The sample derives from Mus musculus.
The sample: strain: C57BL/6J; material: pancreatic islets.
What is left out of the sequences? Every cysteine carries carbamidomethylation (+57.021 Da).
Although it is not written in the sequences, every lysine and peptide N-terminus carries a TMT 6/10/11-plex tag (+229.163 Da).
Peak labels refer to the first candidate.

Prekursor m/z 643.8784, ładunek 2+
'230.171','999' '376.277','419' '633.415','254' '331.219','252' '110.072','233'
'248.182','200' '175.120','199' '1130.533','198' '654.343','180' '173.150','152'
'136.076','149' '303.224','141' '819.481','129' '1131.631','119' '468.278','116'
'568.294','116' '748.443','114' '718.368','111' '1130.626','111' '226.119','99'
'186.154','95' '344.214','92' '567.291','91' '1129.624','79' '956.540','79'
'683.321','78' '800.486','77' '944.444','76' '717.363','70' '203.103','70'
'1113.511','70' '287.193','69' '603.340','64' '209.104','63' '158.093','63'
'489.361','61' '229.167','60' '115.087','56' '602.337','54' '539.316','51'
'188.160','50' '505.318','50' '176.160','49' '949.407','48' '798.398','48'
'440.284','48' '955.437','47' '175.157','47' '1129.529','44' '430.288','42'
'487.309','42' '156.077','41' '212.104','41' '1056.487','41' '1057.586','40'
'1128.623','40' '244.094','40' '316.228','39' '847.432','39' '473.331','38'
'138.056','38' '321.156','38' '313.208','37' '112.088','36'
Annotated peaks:
y1 +K 376.277
y2 +I 489.361
y4 +GS 633.415
y5 +N[Deamidated] 748.443
y6 +A 819.481
y7 +H 956.540
b1 +T 331.219
b2 +H 468.278
b3 +A 539.316
b4 +N[Deamidated] 654.343
b6 +GS 798.398
a1 303.224
a2 440.284
AN[Deamidated]G internal 244.094
H immonium 110.072
whole tag 230.171
Peptide matches:
- THAN[Deamidated]GSIK, confident, 99%
PTMs: deamidation on N4
Chemical formula: C50[13C]8H97N13[15N]2O17
Theoretical neutral mass: 1285.7396 Da
Share of listed intensity explained: 47%
Backbone bonds with an ion: 6 of 7
Source protein: Prolow-density lipoprotein receptor-related protein 1 (Lrp1, Q91ZX7)
Protein positions: 2115-2122
Taxon: Mus musculus
Observed mass: 1285.742 Da